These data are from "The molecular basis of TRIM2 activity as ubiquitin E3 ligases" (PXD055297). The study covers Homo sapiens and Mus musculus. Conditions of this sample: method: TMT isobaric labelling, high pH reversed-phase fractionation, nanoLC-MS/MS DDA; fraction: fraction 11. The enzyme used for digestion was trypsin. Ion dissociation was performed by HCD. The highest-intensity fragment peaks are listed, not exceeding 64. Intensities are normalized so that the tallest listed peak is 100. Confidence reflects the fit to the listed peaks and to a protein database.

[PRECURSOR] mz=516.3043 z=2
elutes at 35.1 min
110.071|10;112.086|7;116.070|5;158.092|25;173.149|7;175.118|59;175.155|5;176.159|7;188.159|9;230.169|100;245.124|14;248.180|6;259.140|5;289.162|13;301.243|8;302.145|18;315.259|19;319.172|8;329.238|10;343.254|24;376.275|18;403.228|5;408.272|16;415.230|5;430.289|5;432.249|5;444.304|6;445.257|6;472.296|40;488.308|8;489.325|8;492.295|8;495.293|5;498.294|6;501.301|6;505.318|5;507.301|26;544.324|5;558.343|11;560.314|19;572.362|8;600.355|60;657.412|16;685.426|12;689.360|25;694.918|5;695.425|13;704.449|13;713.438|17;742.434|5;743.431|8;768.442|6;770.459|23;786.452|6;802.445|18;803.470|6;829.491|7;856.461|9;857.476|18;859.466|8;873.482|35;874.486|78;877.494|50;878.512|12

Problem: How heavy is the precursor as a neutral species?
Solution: From (m/z − 1.00728) × 2 we get 1030.594 Da.

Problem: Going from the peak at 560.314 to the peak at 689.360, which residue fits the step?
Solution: The spacing comes out at 129.046. That corresponds to glutamate (E), residue mass 129.043.

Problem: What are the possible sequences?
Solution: [TMT6plex]-LEQLGSR - 0.98

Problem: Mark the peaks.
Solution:
| m/z | ion |
|---|---|
| 175.118 | y1 +R |
| 319.172 | y3 +GS |
| 560.314 | y5 +QL |
| 689.360 | y6 +E |
| 343.254 | b1 +[TMT6plex]-L |
| 472.296 | b2 +E |
| 600.355 | b3 +Q |
| 713.438 | b4 +L |
| 770.459 | b5 +G |
| 158.092 | y1-NH3 |
| 245.124 | y2-NH3 |
| 302.145 | y3-NH3 |
| 415.230 | y4-NH3 |
| 695.425 | b4-H2O |
| 315.259 | a1 |
| 444.304 | a2 |
| 572.362 | a3 |
| 507.301 | p-H2O++ |
| 112.086 | R-NH3 immonium |
| 230.169 | intact tag |

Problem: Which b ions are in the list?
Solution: b1, b2, b3, b4 and b5.

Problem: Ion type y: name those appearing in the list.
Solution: y1, y3, y5 and y6.